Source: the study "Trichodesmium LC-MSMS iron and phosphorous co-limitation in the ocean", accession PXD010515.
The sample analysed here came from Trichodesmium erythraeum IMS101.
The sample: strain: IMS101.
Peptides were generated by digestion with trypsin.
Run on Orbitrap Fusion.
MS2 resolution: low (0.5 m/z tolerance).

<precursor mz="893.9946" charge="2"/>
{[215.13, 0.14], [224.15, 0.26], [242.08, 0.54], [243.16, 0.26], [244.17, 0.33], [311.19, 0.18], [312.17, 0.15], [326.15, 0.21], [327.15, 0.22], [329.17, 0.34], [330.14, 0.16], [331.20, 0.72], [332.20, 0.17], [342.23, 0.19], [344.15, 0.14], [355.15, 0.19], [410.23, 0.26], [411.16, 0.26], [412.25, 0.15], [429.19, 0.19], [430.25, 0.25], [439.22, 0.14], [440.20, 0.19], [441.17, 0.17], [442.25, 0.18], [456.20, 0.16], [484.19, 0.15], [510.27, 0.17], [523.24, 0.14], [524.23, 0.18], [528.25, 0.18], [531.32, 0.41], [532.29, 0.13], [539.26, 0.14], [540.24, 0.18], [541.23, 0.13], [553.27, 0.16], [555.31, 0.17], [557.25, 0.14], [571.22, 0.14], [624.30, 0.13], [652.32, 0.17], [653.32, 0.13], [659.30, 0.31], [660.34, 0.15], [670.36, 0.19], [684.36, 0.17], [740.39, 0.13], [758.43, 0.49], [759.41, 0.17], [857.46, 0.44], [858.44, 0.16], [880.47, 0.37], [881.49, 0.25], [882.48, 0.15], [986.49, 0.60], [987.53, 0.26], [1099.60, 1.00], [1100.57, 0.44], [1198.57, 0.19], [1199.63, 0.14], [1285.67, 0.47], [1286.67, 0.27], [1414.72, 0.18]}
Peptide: GTTLESVLEVVQTVSPK - confident, 99%
Formula: C78H135N19O28
Monoisotopic mass: 1785.9724 Da
Precursor error: +1.3 ppm
Explained intensity: 55%
Bonds covered: 12 of 16
Organism: Trichodesmium erythraeum
Order not shown by the fragments: G1-L4, P16-K17
Labelled peaks:
242.08: b3-H2O
244.17: y2
331.20: y3
355.15: b4-H2O
429.19: y8 2+
430.25: y4
484.19: b5-H2O
531.32: y5
532.29: y5 isotope
571.22: b6-H2O
659.30: y6
670.36: b7-H2O
740.39: y7-H2O
758.43: y7
759.41: y7 isotope
857.46: y8
858.44: y8 isotope
986.49: y9
987.53: y9 isotope
1099.60: y10
1100.57: y10 isotope
1198.57: y11
1199.63: y11 isotope
1285.67: y12
1286.67: y12 isotope
1414.72: y13